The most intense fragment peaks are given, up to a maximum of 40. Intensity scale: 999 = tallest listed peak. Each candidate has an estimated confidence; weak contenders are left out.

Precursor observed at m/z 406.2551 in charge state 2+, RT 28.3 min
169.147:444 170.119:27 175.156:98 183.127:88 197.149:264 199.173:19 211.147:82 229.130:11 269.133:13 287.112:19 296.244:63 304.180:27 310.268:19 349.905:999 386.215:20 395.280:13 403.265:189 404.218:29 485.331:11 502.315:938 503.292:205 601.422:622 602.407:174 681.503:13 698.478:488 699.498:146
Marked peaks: {"b2+": 211.147}
Leading candidate: IPVVVER
Estimated confidence: tentative, 60%
Precursor neutral mass: 810.496 Da

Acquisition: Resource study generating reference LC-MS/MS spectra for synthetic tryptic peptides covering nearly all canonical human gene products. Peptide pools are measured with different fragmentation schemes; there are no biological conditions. Sample details: run type: standard. Fragmentation method: HCD. Source: synthetic peptides.